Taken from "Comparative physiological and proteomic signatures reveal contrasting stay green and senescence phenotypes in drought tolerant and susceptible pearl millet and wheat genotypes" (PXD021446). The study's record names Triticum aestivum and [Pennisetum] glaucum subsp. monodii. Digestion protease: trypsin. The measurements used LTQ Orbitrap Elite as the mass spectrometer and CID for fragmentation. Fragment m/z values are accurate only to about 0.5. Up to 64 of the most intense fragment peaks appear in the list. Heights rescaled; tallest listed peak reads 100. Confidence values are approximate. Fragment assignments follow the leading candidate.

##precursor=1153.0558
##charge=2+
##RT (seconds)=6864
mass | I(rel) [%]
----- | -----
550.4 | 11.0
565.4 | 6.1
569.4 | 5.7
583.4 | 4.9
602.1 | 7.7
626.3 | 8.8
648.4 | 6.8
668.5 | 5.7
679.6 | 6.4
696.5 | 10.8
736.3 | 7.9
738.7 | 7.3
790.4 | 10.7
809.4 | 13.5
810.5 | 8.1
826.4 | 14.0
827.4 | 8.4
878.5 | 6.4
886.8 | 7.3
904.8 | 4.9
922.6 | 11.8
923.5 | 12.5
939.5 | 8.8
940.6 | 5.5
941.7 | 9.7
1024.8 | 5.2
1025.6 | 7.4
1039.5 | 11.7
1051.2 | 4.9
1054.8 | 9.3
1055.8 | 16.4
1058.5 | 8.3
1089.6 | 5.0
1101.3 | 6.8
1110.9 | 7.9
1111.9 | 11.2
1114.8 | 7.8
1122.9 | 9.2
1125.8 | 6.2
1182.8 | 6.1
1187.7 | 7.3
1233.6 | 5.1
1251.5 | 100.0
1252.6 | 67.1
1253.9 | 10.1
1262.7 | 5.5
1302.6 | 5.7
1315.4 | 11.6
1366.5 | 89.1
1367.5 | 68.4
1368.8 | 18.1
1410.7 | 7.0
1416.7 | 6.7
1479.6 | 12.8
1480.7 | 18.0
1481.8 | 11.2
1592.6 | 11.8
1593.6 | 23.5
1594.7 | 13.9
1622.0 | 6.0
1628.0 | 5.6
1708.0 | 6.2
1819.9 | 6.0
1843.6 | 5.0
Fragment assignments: y4 at 550.4, y8 at 1025.6, y10 +PE at 1251.5, y10²⁺ at 626.3, y11 +D at 1366.5, y12 +I at 1479.6, y13 +L at 1592.6, y15 +NL at 1819.9, b8 at 826.4, b9 +I at 939.5, y6-NH3 at 790.4, y10-H2O at 1233.6, b8-NH3 at 809.4, b9-NH3 at 922.6, b12-H2O at 1262.7, b13-NH3 at 1410.7, b14-H2O at 1480.7, b8-NH3+i at 810.5, b8+i at 827.4, b9+i at 940.6, y10+i at 1252.6, y11+i at 1367.5, b14-H2O+i at 1481.8
Shortlist:
* N(+0.98)GELANLLIDPEFAQEIM(+15.99)DR, favoured, 65%
* NGELAN(+0.98)LLIDPEFAQEIM(+15.99)DR, outside chance, 10%
Measured neutral mass: 2304.097 Da